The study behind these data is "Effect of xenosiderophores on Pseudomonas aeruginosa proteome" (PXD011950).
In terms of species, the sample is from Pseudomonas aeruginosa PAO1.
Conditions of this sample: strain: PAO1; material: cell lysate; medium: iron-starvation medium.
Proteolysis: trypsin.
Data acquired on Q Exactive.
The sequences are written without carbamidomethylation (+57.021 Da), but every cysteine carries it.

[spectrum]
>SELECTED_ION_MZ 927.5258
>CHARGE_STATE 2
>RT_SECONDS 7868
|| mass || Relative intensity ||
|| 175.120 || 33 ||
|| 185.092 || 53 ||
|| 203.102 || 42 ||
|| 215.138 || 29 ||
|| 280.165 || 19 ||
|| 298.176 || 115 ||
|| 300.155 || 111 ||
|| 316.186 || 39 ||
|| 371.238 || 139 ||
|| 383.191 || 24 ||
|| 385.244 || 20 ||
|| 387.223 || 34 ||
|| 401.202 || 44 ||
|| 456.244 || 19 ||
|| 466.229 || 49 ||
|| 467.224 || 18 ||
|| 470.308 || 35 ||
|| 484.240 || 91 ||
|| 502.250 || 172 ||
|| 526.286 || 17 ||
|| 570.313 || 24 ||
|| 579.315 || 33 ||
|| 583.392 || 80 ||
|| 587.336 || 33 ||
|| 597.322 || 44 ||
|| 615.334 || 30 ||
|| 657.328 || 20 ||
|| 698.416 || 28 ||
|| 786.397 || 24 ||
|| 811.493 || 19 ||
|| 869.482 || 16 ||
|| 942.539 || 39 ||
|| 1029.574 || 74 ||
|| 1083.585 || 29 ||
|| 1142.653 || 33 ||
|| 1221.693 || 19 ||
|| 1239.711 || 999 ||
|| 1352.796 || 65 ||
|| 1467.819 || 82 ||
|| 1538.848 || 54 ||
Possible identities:
1. TTLADIPLSMLDLVPVR: 0.99
Chemical formula: C83H144N20O25S
Theoretical neutral mass: 1853.0332 Da
Protein: Luciferase-like monooxygenase (PA2483, Q9I0Z9)
Protein positions: 2-18
Organism: Pseudomonas aeruginosa
Precursor neutral mass: 1853.037 Da
Matched peaks: 175.12 [y1], 185.09 [b2-H2O], 203.10 [b2], 215.14 [internal TL], 298.18 [b3-H2O], 300.16 [internal LAD], 316.19 [b3], 371.24 [y3], 387.22 [b4], 401.20 [internal TLAD], 470.31 [y4], 484.24 [b5-H2O], 502.25 [b5], 583.39 [y5], 587.34 [a6], 597.32 [b6-H2O], 615.33 [b6], 657.33 [internal PLSMLD], 698.42 [y6], 942.54 [y8], 1029.57 [y9], 1142.65 [y10], 1221.69 [y11-H2O], 1239.71 [y11], 1352.80 [y12], 1467.82 [y13], 1538.85 [y14]